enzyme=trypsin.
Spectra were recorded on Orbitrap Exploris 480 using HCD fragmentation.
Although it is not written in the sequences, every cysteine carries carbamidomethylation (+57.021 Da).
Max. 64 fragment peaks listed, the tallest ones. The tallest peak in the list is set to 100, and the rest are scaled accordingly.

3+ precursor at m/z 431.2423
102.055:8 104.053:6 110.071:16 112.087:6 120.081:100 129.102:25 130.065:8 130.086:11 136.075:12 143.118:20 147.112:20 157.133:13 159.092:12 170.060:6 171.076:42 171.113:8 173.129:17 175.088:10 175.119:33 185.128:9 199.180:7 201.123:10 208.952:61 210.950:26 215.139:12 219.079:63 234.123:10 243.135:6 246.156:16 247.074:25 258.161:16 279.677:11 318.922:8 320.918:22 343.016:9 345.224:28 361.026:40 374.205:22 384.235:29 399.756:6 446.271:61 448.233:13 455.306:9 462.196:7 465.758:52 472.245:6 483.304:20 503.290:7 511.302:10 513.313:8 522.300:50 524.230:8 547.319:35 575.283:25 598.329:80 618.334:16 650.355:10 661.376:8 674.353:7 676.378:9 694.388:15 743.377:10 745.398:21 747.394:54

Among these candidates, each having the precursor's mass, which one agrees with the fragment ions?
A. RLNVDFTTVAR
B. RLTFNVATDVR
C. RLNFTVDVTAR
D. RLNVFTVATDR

Answer: A

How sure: high, 99%
Fragment assignments: 112.09 is immonium R-NH3 | 120.08 is immonium F | 175.12 is y1 | 246.16 is y2 | 345.22 is y3 | 384.24 is b3 | 446.27 is y4 | 455.31 is a4 | 483.30 is b4 | 547.32 is y5 | 598.33 is b5 | 676.38 is y6-H2O | 694.39 is y6 | 745.40 is b6